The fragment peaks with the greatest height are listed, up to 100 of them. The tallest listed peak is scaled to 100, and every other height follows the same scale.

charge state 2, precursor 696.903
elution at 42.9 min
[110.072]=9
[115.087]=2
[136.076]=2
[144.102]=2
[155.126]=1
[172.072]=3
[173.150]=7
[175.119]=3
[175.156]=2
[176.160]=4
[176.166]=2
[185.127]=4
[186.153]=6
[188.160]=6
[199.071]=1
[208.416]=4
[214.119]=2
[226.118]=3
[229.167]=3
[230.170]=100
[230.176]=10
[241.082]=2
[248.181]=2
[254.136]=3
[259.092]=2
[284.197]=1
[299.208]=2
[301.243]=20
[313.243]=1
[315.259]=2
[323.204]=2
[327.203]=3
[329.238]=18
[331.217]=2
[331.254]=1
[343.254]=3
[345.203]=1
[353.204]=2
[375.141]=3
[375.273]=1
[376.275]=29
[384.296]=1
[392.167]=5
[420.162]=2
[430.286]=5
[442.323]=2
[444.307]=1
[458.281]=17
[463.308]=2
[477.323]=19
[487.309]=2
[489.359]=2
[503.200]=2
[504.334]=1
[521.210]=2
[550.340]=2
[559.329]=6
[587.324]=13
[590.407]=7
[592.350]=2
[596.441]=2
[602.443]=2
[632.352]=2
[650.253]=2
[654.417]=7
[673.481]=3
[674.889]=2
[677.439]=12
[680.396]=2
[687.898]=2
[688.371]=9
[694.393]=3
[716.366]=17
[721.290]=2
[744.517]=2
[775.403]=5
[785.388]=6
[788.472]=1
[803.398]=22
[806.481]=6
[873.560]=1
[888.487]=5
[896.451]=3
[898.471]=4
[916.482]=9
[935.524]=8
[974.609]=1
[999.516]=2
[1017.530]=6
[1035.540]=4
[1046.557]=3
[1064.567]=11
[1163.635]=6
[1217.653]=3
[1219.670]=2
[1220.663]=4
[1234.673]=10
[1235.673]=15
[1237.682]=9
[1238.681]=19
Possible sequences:
1. [TMT6plex]-VEEESITK[TMT6plex], very high
Modifications: a TMT 6/10/11-plex tag on the N-terminus and a TMT 6/10/11-plex tag on K8
Elemental formula: C55[13C]8H107N11[15N]2O21
Calculated monoisotopic mass: 1391.7914 Da
Cleavages seen: 7 of 7
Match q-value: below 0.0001
Neutral mass: 1391.791 Da
Residues the ladder does not order: none
Annotation: tag ion = 230.170, internal EE-H2O = 241.082, internal EE = 259.092, a1 = 301.243, b1 = 329.238, y1 = 376.275, a2 = 430.286, b2 = 458.281, y2 = 477.323, a3 = 559.329, b3 = 587.324, y3 = 590.407, y4 = 677.439, prec-H2O^2+ = 687.898, a4 = 688.371, b4 = 716.366, a5 = 775.403, b5-H2O = 785.388, y5-H2O = 788.472, b5 = 803.398, y5 = 806.481, a6 = 888.487, b6-H2O = 898.471, b6 = 916.482, y6 = 935.524, b7-H2O = 999.516, b7 = 1017.530, y7-H2O = 1046.557, y7 = 1064.567

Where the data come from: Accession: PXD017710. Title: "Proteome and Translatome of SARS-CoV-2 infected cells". Source species: Homo sapiens. The sample: run type: fraction series; material: cells; fraction: 2. The digestion used trypsin. For these measurements the instrument was Q Exactive HF and fragmentation was done by HCD.